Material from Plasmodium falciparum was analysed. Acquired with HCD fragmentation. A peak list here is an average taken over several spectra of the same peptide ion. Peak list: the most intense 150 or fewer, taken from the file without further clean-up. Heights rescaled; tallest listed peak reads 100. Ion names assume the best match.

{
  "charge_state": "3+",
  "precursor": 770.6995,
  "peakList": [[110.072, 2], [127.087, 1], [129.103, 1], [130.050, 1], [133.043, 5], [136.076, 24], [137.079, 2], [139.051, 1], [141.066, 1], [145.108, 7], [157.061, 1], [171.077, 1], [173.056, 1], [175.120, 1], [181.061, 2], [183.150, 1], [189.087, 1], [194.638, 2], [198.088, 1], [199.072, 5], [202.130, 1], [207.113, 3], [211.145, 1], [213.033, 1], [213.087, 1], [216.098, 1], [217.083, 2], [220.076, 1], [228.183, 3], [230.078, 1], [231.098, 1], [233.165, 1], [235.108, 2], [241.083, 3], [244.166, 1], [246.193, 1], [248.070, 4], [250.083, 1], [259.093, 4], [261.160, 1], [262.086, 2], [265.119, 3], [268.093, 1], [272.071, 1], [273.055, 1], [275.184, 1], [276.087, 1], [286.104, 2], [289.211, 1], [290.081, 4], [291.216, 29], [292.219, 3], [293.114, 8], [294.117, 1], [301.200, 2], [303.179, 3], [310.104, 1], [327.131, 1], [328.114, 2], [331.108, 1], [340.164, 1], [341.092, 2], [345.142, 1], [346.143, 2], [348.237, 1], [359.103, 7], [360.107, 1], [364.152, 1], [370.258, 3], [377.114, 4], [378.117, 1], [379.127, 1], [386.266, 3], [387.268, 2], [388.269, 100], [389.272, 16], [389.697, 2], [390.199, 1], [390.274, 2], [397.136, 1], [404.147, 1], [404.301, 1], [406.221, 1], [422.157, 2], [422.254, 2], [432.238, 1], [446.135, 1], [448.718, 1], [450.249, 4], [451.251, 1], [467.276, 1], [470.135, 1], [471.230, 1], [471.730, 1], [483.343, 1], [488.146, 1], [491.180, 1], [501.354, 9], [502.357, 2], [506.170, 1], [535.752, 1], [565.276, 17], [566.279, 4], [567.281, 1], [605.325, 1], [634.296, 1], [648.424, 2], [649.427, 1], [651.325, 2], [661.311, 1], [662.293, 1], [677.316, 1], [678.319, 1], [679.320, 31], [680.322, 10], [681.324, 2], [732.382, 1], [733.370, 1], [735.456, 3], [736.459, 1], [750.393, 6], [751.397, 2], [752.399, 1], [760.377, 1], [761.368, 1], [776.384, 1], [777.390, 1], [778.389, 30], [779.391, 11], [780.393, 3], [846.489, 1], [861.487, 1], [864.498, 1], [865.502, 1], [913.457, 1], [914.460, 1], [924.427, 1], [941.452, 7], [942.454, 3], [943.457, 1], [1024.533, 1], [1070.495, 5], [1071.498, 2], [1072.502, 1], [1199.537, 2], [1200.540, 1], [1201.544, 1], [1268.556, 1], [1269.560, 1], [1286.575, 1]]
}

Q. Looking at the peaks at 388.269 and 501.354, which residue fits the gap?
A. Taking the difference yields 113.085, in agreement with leucine or isoleucine (L/I), residue mass 113.084.

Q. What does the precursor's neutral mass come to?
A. With 1.00728 as the proton mass, (m/z − 1.00728) × 3 = 2309.077 Da.

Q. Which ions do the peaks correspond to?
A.
  291.216 y1 +K[iTRAQ4plex]
  388.269 y2 +P
  194.638 y2 2+
  501.354 y3 +L
  648.424 y4 +F
  735.456 y5 +S
  864.498 y6 +E
  1024.533 y7 +C[Carbamidomethyl]
  202.130 b1 +[iTRAQ4plex]-G
  303.179 b2 +T
  450.249 b3 +F
  565.276 b4 +D
  679.320 b5 +N
  778.389 b6 +V
  941.452 b7 +Y
  1070.495 b8 +E
  1199.537 b9 +E
  1286.575 b10 +S
  370.258 y2-H2O
  483.343 y3-H2O
  846.489 y6-H2O
  432.238 b3-H2O
  661.311 b5-H2O
  662.293 b5-NH3
  760.377 b6-H2O
  761.368 b6-NH3
  924.427 b7-NH3
  1268.556 b10-H2O
  275.184 a2
  422.254 a3
  651.325 a5
  750.393 a6
  913.457 a7
  183.150 LP-CO internal
  189.087 ES-CO internal
  199.072 ES-H2O internal
  207.113 SF-CO internal
  211.145 LP internal
  217.083 ES internal
  220.076 SC[Carbamidomethyl]-CO internal
  230.078 DN internal
  231.098 EE-CO internal
  233.165 FL-CO internal
  235.108 SF internal
  241.083 EE-H2O internal
  248.070 SC[Carbamidomethyl] internal
  259.093 EE internal
  261.160 FL internal
  262.086 C[Carbamidomethyl]E-CO internal
  265.119 YE-CO internal
  272.071 C[Carbamidomethyl]E-H2O internal
  290.081 C[Carbamidomethyl]E internal
  293.114 YE internal
  346.143 TFD-H2O internal
  359.103 ESC[Carbamidomethyl]-H2O internal
  364.152 TFD internal
  377.114 ESC[Carbamidomethyl] internal
  404.147 YEE-H2O internal
  422.157 YEE internal
  133.043 immonium C(cam)
  136.076 immonium Y
  145.108 tag ion
  137.079 immonium Y isotope
  292.219 y1 isotope
  294.117 YE internal isotope
  360.107 ESC[Carbamidomethyl]-H2O internal isotope
  378.117 ESC[Carbamidomethyl] internal isotope
  389.272 y2 isotope
  390.274 y2 2nd isotope
  451.251 b3 isotope
  502.357 y3 isotope
  566.279 b4 isotope
  567.281 b4 2nd isotope
  649.427 y4 isotope
  680.322 b5 isotope
  681.324 b5 2nd isotope
  736.459 y5 isotope
  751.397 a6 isotope
  752.399 a6 2nd isotope
  779.391 b6 isotope
  780.393 b6 2nd isotope
  865.502 y6 isotope
  914.460 a7 isotope
  942.454 b7 isotope
  943.457 b7 2nd isotope
  1071.498 b8 isotope
  1072.502 b8 2nd isotope
  1200.540 b9 isotope
  1201.544 b9 2nd isotope
  1269.560 b10-H2O isotope

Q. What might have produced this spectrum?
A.
* [iTRAQ4plex]-GTFDNVYEESC[Carbamidomethyl]ESFLPK[iTRAQ4plex] (99%)

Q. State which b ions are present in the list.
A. b1, b2, b3, b4, b5, b6, b7, b8, b9 and b10.

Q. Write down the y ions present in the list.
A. y1, y2, y3, y4, y5, y6 and y7.

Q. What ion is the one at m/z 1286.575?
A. It is b10 at m/z 1286.575: the first 10 residues (GTFDNVYEES), charge 1+.